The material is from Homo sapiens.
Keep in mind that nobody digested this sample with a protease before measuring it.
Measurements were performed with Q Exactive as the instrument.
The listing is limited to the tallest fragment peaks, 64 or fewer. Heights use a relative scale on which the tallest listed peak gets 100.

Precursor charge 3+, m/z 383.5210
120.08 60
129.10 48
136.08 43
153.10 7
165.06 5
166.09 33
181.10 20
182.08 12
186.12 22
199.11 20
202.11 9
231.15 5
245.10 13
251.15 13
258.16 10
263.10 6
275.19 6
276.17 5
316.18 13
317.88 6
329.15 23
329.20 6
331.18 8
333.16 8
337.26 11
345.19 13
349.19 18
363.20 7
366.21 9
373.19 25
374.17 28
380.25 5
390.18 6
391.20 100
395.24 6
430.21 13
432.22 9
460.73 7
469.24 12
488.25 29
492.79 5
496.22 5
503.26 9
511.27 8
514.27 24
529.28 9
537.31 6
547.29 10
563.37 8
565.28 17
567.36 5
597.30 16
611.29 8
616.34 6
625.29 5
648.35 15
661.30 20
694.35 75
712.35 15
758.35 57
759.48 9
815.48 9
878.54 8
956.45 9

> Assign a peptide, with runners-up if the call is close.
KFDPM[+15.9949]GKYF
Assignment confidence: near certain
Other candidates: nothing close

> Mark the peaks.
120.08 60 n/a
129.10 48 n/a
136.08 43 imm. Y
153.10 7 n/a
165.06 5 n/a
166.09 33 y1
181.10 20 n/a
182.08 12 n/a
186.12 22 n/a
199.11 20 n/a
202.11 9 n/a
231.15 5 n/a
245.10 13 n/a
251.15 13 n/a
258.16 10 b2-H2O
263.10 6 n/a
275.19 6 n/a
276.17 5 b2
316.18 13 n/a
317.88 6 n/a
329.15 23 y2
329.20 6 n/a
331.18 8 n/a
333.16 8 int M[+15.9949]GK
337.26 11 n/a
345.19 13 n/a
349.19 18 int GKY
363.20 7 a3
366.21 9 n/a
373.19 25 b3-H2O
374.17 28 b3-NH3
380.25 5 n/a
390.18 6 n/a
391.20 100 b3
395.24 6 n/a
430.21 13 int PM[+15.9949]GK
432.22 9 n/a
460.73 7 n/a
469.24 12 n/a
488.25 29 b4
492.79 5 n/a
496.22 5 int M[+15.9949]GKY
503.26 9 n/a
511.27 8 n/a
514.27 24 y4
529.28 9 n/a
537.31 6 n/a
547.29 10 n/a
563.37 8 n/a
565.28 17 n/a
567.36 5 n/a
597.30 16 y5-CH4SO
611.29 8 n/a
616.34 6 n/a
625.29 5 n/a
648.35 15 n/a
661.30 20 y5
694.35 75 y6-CH4SO
712.35 15 n/a
758.35 57 y6
759.48 9 n/a
815.48 9 n/a
878.54 8 n/a
956.45 9 y8-CH4SO
Likely interfering peptide: HPVAKILHAY/3 at m/z 383.56, with y1 182.08, y3 390.18, y4 503.26, y5 616.34, b7 759.48, y7 815.48